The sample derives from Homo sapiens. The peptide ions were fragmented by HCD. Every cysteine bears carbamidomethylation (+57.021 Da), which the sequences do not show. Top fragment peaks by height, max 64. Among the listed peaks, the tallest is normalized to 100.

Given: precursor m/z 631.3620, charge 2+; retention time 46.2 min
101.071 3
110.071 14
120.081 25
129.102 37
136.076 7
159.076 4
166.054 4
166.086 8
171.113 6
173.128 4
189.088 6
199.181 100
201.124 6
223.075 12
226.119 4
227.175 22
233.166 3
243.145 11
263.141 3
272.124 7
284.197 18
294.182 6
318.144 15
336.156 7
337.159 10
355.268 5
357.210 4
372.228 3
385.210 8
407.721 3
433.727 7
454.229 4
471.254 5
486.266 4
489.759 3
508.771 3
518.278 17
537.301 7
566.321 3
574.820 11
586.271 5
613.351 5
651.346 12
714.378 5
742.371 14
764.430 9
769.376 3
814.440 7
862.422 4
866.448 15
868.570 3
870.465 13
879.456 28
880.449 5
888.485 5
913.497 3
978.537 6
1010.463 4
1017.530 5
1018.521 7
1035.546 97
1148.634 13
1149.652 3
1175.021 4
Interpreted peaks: y1 (166.086) | y2 (294.182) | y4 (537.301) | y5 (651.346) | y6 (764.430) | y7 (879.456) | y9 (1035.546) | y9 2+ (518.278) | y10 (1148.634) | y10 2+ (574.820) | b2 (227.175) | b3 (284.197) | y7-NH3 (862.422) | y9-H2O (1017.530) | y9-NH3 (1018.521) | a2 (199.181) | internal-IG (171.113) | internal-NK (243.145) | internal-GVD (272.124) | internal-IGVD (385.210) | internal-DINK (471.254) | internal-NKDK (486.266) | imm(F) (120.081)
Proposed sequence: IIGVDINKDKF
Confidence: very high, 99%
Formula: C58H96N14O17 | Precursor error: +1.3 ppm | Matched intensity: 61% | Backbone bonds with an ion: 9 of 10 | Order taken from the database: K8-D9